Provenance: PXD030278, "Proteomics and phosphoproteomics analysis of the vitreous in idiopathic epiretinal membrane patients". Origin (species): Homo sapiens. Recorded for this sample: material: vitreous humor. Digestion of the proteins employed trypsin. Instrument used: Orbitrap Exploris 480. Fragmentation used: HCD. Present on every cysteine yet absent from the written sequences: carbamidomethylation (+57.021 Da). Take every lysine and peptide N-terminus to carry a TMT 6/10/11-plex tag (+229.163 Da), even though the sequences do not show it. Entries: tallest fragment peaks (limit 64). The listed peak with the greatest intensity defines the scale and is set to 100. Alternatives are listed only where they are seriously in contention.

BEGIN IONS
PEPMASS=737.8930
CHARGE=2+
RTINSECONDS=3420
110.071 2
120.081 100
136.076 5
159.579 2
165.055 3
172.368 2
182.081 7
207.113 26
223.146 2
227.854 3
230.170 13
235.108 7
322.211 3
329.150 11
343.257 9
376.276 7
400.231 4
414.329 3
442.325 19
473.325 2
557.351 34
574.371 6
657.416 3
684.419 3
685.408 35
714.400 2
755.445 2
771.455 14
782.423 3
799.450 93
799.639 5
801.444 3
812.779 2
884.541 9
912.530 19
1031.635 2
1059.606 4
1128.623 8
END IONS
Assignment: LVDQNIFSFY
P(correct): 99%
Lower-ranked matches: none
Molecular formula: C68[13C]4H104N13[15N]O19
Precursor mass error: +0.5 ppm
Intensity explained: 88%
Bond coverage: 9 of 9
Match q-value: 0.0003
Neutral mass: 1473.771 Da
Ion assignments: imm. F 120.08, b5 799.45, b4 685.41, b3 557.35, internal-FS-28 207.11, b6 912.53, b2 442.33, a5 771.46, intact tag 230.17, y2 329.15, b1 343.26, a6 884.54, b8-18 1128.62, y1 182.08, internal-FS 235.11, imm. Y 136.08, b7 1059.61, a2 414.33, a4 657.42, b5-17 782.42